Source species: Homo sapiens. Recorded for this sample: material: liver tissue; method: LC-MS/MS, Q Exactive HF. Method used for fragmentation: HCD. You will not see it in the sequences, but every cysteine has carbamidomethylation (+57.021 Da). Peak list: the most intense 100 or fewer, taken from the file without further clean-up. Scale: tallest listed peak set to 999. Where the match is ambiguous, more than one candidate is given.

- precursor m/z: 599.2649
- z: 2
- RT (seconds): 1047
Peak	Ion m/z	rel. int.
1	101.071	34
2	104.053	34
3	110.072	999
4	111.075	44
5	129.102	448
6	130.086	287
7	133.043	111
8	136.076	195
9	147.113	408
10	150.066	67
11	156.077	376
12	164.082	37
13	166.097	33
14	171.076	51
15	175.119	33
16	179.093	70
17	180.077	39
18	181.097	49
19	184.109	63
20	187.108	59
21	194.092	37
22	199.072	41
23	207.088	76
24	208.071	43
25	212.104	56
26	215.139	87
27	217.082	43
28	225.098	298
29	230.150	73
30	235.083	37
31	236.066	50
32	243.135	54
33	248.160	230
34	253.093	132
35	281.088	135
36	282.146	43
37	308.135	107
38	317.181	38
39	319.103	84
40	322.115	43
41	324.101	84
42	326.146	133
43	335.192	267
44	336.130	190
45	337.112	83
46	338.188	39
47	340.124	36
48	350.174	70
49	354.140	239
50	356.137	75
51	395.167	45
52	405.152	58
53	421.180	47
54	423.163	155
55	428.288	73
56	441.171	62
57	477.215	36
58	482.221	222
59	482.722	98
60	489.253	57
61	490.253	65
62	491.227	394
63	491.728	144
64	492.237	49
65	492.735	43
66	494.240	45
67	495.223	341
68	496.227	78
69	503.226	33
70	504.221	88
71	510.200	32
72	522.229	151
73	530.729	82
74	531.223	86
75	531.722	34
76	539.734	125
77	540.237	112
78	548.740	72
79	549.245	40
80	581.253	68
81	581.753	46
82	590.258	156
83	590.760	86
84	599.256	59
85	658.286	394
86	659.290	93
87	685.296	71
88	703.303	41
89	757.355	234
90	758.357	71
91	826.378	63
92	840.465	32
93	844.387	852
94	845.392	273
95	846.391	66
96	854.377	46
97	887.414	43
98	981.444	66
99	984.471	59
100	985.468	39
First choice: TN[Deamidated]HSVYCSTK 99%
Mods: deamidation on N2 | Formula: C49H76N14O19S | Calculated mass: 1196.5132 Da | Precursor mass error: +1.7 ppm | Intensity explained: 75% | Backbone bonds with an ion: 9 of 9 | Organism: Homo sapiens
Ion assignments: [(110.072, "Imm-H"), (111.075, "Imm-H 13C"), (129.102, "y1-H2O+"), (130.086, "y1-NH3+"), (133.043, "Imm-C(cam)"), (136.076, "Imm-Y"), (147.113, "y1+"), (187.108, "int(SV)"), (199.072, "b2-H2O+"), (207.088, "int(HS-H2O)"), (217.082, "b2+"), (225.098, "int(HS)"), (230.150, "y2-H2O+"), (248.160, "y2+"), (253.093, "int(N[Deamidated]H)"), (317.181, "y3-H2O+"), (322.115, "int(N[Deamidated]HS-H2O)"), (324.101, "int(YC)"), (326.146, "a3+"), (335.192, "y3+"), (336.130, "b3-H2O+"), (337.112, "b3-NH3+"), (340.124, "int(N[Deamidated]HS)"), (354.140, "b3+"), (423.163, "b4-H2O+"), (441.171, "b4+"), (477.215, "y4-H2O+"), (482.221, "y8-H2O++"), (482.722, "y8-H2O++ 13C"), (491.227, "y8++"), (491.728, "y8++ 13C"), (495.223, "y4+"), (496.227, "y4+ 13C"), (510.200, "int(SVYC)"), (522.229, "b5-H2O+"), (539.734, "y9-H2O++"), (540.237, "y9-H2O++ 13C"), (548.740, "y9++"), (549.245, "y9++ 13C"), (590.258, "precursor-H2O++"), (590.760, "precursor-H2O++ 13C"), (658.286, "y5+"), (659.290, "y5+ 13C"), (685.296, "b6-H2O+"), (703.303, "b6+"), (757.355, "y6+"), (758.357, "y6+ 13C"), (826.378, "y7-H2O+"), (844.387, "y7+"), (845.392, "y7+ 13C"), (846.391, "y7+ 13C2"), (981.444, "y8+")]